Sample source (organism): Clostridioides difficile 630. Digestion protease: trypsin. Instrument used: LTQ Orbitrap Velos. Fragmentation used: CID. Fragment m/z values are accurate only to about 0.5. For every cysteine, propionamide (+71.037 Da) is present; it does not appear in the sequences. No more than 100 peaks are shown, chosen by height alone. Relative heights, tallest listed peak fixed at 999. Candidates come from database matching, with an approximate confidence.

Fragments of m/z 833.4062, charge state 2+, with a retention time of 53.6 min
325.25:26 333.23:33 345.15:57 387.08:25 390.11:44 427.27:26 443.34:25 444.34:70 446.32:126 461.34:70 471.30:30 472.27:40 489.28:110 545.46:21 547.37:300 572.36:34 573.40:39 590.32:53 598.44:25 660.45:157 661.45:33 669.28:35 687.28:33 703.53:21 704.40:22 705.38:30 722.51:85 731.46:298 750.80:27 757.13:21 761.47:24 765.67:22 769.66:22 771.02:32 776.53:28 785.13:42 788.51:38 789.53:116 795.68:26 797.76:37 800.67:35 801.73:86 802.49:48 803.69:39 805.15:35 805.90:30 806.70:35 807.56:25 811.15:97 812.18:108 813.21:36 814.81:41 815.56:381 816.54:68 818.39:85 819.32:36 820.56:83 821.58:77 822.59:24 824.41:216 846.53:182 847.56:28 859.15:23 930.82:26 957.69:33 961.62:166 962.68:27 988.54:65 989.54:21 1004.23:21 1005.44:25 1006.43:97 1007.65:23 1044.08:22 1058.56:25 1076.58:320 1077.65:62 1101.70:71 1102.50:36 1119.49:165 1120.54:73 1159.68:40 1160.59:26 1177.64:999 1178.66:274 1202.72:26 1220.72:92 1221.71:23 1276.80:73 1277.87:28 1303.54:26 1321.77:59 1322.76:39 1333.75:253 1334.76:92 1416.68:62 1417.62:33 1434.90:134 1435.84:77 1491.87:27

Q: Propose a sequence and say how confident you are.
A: {"GFQGVTDDGEITTLGR": "confident"}

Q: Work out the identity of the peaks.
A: 1177.64 -> y(11); 1076.58 -> y(10); 547.37 -> y(5); 731.46 -> y(14)^2; 1178.66 -> y(11)+i; 1333.75 -> y(13); 824.41 -> p-H2O^2; 846.53 -> y(8); 961.62 -> y(9); 1119.49 -> b(11); 660.45 -> y(6); 1434.90 -> b(14); 446.32 -> y(4); 789.53 -> y(7); 489.28 -> b(5); 1006.43 -> b(10); 1220.72 -> b(12); 1334.76 -> y(13)+i; 722.51 -> y(14)-H2O^2; 820.56 -> b(8); 1435.84 -> b(14)+i; 1120.54 -> b(11)+i; 461.34 -> a(5); 988.54 -> b(10)-H2O; 1416.68 -> b(14)-H2O; 1077.65 -> y(10)+i; 1321.77 -> b(13); 590.32 -> b(6); 472.27 -> b(5)-NH3; 1159.68 -> y(11)-H2O; 573.40 -> b(6)-NH3; 1322.76 -> b(13)+i; 572.36 -> b(6)-H2O; 687.28 -> b(7)-H2O; 333.23 -> b(3); 661.45 -> y(6)+i; 705.38 -> b(7); 471.30 -> b(5)-H2O; 847.56 -> y(8)+i; 962.68 -> y(9)+i; 1491.87 -> b(15); 1303.54 -> b(13)-H2O; 1058.56 -> y(10)-H2O; 1221.71 -> b(12)+i